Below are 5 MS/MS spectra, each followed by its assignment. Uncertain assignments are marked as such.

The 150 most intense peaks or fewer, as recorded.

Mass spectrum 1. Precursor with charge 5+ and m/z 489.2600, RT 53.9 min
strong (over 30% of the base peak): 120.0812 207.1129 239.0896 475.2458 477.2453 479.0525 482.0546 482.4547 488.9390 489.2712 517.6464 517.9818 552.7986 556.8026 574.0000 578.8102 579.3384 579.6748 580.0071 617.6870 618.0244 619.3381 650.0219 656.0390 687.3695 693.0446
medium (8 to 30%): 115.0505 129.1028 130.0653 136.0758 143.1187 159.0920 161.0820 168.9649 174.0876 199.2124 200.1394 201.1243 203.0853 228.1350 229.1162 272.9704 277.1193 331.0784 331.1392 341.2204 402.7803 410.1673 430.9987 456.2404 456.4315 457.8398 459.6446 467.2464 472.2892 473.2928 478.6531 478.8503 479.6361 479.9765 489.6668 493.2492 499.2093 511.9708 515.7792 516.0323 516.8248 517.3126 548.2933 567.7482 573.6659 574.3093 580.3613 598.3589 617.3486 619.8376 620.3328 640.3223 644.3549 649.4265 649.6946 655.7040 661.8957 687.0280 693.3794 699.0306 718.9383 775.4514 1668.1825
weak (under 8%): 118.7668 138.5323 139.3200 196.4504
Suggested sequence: GGSFENNWNIYKLLAHQ(+0.98)KPPK
Reliability: moderate
Runners-up: GGSFENNWNIYKLLAHQKPPK selected as M+1 [very weak]
The 1 Da shift has two readings: isotope or deamidation.
Protein match: ATP-dependent 6-phosphofructokinase, liver type (PFKL, P17858) | Position in protein: 375-395
Assigned peaks (best match):
b(2)	115.05
F immonium	120.08
y(1)-H2O	129.10
Y immonium	136.08
W immonium	159.09
a(3)	174.09
b(4)-H2O	331.14
y(3)	341.22
y(12)^3+	479.64
y(9)^2+	516.82
y(13)^3+	517.65
y(13)^3+ isotope	517.98
y(14)^3+	579.67
y(14)^3+ isotope	580.01
y(5)	598.36
y(15)^3+	617.69
y(15)^3+ isotope	618.02
y(16)^3+	655.70
y(16)^3+ isotope	656.04
y(12)^2+	718.94

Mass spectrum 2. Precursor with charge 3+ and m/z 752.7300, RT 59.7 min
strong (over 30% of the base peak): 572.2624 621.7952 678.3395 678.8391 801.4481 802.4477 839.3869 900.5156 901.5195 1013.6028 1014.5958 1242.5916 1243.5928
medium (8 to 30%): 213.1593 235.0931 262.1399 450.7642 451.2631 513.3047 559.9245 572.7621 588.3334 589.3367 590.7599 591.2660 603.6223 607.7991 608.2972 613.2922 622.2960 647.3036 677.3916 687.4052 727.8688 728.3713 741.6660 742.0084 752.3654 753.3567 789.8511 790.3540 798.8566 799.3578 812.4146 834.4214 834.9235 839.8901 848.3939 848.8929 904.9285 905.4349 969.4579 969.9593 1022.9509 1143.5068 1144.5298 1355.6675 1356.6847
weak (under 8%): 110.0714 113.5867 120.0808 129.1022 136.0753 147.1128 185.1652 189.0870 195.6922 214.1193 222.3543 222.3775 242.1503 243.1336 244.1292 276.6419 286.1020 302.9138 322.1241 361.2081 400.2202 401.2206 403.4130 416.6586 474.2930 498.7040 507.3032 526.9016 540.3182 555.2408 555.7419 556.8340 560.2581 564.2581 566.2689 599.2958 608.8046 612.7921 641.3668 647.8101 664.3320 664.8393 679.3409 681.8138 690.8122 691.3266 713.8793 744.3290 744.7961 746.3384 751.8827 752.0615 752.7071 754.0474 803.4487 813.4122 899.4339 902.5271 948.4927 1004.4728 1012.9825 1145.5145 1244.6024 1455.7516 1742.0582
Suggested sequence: DKGVLQEEEDVLVNVNLVDK selected as M+1
Reliability: strong
Protein match: U4/U6.U5 tri-snRNP-associated protein 1 (SART1, O43290) | Position in protein: 278-297
Assigned peaks:
y(1)-H2O	129.10
y(1)	147.11
internal-VL-CO	185.17
internal-VL	213.16
internal-VN	214.12
internal-LQ	242.15
b(2)	244.13
y(2)	262.14
y(3)	361.21
b(4)	400.22
y(8)^2+	450.76
y(8)^2+ isotope	451.26
y(4)	474.29
y(9)^2+	507.30
b(5)	513.30
y(10)^2+	556.83
b(10)^2+	572.26
b(10)^2+ isotope	572.76
y(5)	588.33
y(5) isotope	589.34
b(11)-H2O^2+	612.79
b(11)-H2O^2+ isotope	613.29
b(11)^2+	621.80
b(11)^2+ isotope	622.30
b(6)	641.37
b(12)^2+	678.34
b(12)^2+ isotope	678.84
b(12)^2+ 2nd isotope	679.34
y(6)	687.41
b(13)^2+	727.87
b(13)^2+ isotope	728.37
y(7)	801.45
y(7) isotope	802.45
y(7) 2nd isotope	803.45
b(15)^2+	834.42
b(15)^2+ isotope	834.92
y(8)	900.52
y(8) isotope	901.52
y(8) 2nd isotope	902.53
y(9)	1013.60
b(10)	1143.51
b(11)	1242.59
b(11) isotope	1243.59
b(11) 2nd isotope	1244.60
b(12)	1355.67

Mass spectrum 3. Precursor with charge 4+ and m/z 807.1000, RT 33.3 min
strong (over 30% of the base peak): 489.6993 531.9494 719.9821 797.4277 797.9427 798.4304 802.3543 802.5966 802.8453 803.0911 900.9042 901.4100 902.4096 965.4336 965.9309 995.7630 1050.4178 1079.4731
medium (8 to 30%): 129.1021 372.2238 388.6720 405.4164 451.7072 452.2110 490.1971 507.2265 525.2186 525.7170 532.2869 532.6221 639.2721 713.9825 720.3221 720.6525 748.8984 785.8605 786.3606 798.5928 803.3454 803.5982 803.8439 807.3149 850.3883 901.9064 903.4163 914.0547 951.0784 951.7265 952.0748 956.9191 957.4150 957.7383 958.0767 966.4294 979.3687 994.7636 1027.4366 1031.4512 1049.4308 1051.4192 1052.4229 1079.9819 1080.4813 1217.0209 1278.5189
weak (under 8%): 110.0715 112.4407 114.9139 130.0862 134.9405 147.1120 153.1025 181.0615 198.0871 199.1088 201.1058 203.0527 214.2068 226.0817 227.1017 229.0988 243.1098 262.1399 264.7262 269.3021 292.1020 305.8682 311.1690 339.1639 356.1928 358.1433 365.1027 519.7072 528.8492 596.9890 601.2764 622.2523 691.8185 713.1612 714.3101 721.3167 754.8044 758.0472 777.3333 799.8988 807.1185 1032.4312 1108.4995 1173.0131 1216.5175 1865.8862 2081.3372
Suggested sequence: QNLEGDHSDAPMETETSFKNENKDNMDK selected as M+1
Reliability: strong
Protein match: Heat shock 70 kDa protein 4L (HSPA4L, O95757) | Position in protein: 501-528
Assigned peaks:
H immonium	110.07
y(1)-H2O	129.10
y(1)-NH3	130.09
y(1)	147.11
internal-PM-CO	201.11
b(2)-NH3	226.08
internal-PM	229.10
b(2)	243.11
y(2)	262.14
b(3)-NH3	339.16
b(3)	356.19
internal-PME	358.14
b(7)-H2O^2+	388.67
b(9)-H2O^2+	489.70
b(9)-H2O^2+ isotope	490.20
y(4)	507.23
b(10)-H2O^2+	525.22
b(10)-H2O^2+ isotope	525.72
y(5)	622.25
b(6)-H2O	639.27
y(11)^2+	691.82
y(18)^3+	719.98
y(18)^3+ isotope	720.32
y(18)^3+ 2nd isotope	720.65
b(14)-NH3^2+	754.80
y(13)-NH3^2+	777.33
y(13)^2+	785.86
y(13)^2+ isotope	786.36
parent-H2O^4+	802.35
parent-NH3^4+	802.60
parent-NH3^4+ isotope	802.85
parent-NH3^4+ 2nd isotope	803.09
parent-NH3^4+ 3rd isotope	803.35
y(14)^2+	850.39
y(15)^2+	900.90
y(15)^2+ isotope	901.41
y(15)^2+ 2nd isotope	901.91
y(24)^3+	914.05
y(16)-NH3^2+	956.92
y(16)-NH3^2+ isotope	957.42
y(16)^2+	965.43
y(16)^2+ isotope	965.93
y(16)^2+ 2nd isotope	966.43
b(9)-NH3	979.37
y(26)^3+	994.76
b(10)-H2O	1049.43
b(10)-NH3	1050.42
b(10)-NH3 isotope	1051.42
b(10)-NH3 2nd isotope	1052.42
y(18)^2+	1079.47
y(18)^2+ isotope	1079.98
y(18)^2+ 2nd isotope	1080.48
b(12)-NH3	1278.52

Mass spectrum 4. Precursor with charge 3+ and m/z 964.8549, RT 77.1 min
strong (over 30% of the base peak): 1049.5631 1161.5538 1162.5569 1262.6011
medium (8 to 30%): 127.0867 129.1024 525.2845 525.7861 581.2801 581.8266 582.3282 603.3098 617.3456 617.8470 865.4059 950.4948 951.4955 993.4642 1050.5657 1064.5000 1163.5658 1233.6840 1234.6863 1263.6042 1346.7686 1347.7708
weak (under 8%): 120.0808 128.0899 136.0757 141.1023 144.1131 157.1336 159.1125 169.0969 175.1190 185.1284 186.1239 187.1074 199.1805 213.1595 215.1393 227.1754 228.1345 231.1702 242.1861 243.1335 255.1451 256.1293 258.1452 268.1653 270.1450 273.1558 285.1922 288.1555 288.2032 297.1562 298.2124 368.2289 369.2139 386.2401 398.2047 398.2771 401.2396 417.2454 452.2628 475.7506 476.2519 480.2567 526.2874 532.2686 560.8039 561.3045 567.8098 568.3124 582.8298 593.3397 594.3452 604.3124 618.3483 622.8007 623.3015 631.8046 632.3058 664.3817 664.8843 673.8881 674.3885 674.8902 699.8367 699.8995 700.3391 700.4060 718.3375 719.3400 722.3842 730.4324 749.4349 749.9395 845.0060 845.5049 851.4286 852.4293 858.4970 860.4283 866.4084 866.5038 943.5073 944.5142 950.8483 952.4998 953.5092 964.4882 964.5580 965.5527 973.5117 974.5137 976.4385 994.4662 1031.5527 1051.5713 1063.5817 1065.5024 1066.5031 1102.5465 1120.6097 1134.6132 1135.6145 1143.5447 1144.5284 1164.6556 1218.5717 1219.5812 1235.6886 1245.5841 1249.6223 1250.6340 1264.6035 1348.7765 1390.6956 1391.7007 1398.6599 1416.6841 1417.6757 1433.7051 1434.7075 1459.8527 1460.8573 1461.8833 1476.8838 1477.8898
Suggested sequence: ALTGHLEEVVLALLK(+43.01)TPAQFDADELR
Reliability: very strong
Precursor mass error: +1.2 ppm | Protein match: Annexin A1 (ANXA1, P04083) | Position in protein: 99-124
Assigned peaks:
F immonium	120.08
internal-PA-CO	141.10
a(2)	157.13
internal-PA	169.10
y(1)	175.12
b(2)	185.13
internal-LL-CO	199.18
internal-VL	213.16
internal-LT	215.14
internal-LL	227.18
internal-LE	243.13
internal-K(+43.01)T-H2O	255.15
b(3)-H2O	268.17
internal-TPA	270.15
internal-K(+43.01)T	273.16
internal-LK(+43.01)	285.19
y(2)	288.20
internal-PAQ	297.16
internal-LAL	298.21
internal-LK(+43.01)T-H2O	368.23
internal-LK(+43.01)T	386.24
internal-TPAQ	398.20
internal-LLK(+43.01)	398.28
y(3)	417.25
a(5)	452.26
b(9)^2+	475.75
b(9)^2+ isotope	476.25
b(5)	480.26
b(10)^2+	525.28
b(10)^2+ isotope	525.79
b(10)^2+ 2nd isotope	526.29
y(4)	532.27
y(10)^2+	581.28
b(11)^2+	581.83
b(11)^2+ isotope	582.33
b(11)^2+ 2nd isotope	582.83
b(6)	593.34
b(6) isotope	594.35
y(5)	603.31
y(5) isotope	604.31
b(12)^2+	617.35
b(12)^2+ isotope	617.85
b(12)^2+ 2nd isotope	618.35
y(11)-H2O^2+	622.80
y(11)-H2O^2+ isotope	623.30
y(11)^2+	631.80
y(11)^2+ isotope	632.31
b(13)-H2O^2+	664.88
b(13)^2+	673.89
b(13)^2+ isotope	674.39
b(13)^2+ 2nd isotope	674.89
y(6)	718.34
y(6) isotope	719.34
b(7)	722.38
b(14)^2+	730.43
b(8)	851.43
b(8) isotope	852.43
y(7)	865.41
y(7) isotope	866.41
b(16)^2+	866.50
b(9)	950.49
b(9) isotope	951.50
b(9) 2nd isotope	952.50
b(9) 3rd isotope	953.51
y(8)-NH3	976.44
y(8)	993.46
y(8) isotope	994.47
b(10)-H2O	1031.55
b(10)	1049.56
b(10) isotope	1050.57
b(10) 2nd isotope	1051.57
y(9)	1064.50
y(9) isotope	1065.50
y(9) 2nd isotope	1066.50
y(10)-H2O	1143.54
y(10)-NH3	1144.53
y(10)	1161.55
y(10) isotope	1162.56
y(10) 2nd isotope	1163.57
b(12)	1233.68
b(12) isotope	1234.69
b(12) 2nd isotope	1235.69
y(11)-NH3	1245.58
y(11)	1262.60
y(11) isotope	1263.60
y(11) 2nd isotope	1264.60
b(13)	1346.77
b(13) isotope	1347.77
b(13) 2nd isotope	1348.78
y(12)-NH3	1416.68
y(12)-NH3 isotope	1417.68
y(12)	1433.71
y(12) isotope	1434.71
b(14)	1459.85
b(14) isotope	1460.86

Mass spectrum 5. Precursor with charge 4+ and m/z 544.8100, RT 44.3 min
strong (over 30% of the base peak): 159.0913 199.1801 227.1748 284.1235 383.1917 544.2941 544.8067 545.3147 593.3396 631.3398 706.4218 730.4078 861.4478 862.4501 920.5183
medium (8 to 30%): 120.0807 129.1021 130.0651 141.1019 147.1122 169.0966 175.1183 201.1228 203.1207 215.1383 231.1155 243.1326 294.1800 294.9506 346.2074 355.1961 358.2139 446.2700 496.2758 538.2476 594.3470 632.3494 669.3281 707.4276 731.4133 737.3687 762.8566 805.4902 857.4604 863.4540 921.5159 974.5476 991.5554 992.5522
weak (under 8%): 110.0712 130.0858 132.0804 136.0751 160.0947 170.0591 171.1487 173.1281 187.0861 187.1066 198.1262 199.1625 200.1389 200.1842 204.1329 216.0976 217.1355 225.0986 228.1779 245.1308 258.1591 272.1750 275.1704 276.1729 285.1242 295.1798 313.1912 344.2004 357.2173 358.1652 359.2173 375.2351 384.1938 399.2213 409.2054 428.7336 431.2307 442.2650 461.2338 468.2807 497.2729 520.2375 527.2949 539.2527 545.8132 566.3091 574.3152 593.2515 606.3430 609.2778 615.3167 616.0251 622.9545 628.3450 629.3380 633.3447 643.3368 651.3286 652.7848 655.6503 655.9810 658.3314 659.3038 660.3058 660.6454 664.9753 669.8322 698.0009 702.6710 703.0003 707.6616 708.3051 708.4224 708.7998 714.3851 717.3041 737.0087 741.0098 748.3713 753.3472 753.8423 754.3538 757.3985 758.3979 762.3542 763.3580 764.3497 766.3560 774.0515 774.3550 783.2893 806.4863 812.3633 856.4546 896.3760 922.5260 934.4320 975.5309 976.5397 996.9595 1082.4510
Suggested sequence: (+42.01)-GLFGKKEMRILMVGLDAAGK
Reliability: strong
Precursor mass error: +9.2 ppm | Protein match: ADP-ribosylation factor 1 (ARF1, P84077) | Position in protein: 11-30
Assigned peaks:
F immonium	120.08
y(1)-H2O	129.10
y(1)-NH3	130.09
y(1)	147.11
y(2)-NH3	187.11
y(2)	204.13
y(3)	275.17
internal-LMV	344.20
y(4)	346.21
internal-ILM	358.21
internal-ILM isotope	359.22
y(9)^2+	431.23
y(5)	461.23
b(5)-H2O	527.29
parent^4+	544.81
y(6)	574.32
y(17)^3+	606.34
y(7)	631.34
y(8)	730.41
y(8) isotope	731.41
y(9)	861.45
y(9) isotope	862.45
y(9) 2nd isotope	863.45

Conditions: The material is from Homo sapiens. The enzyme used for digestion was trypsin. Precursor fragmentation: HCD.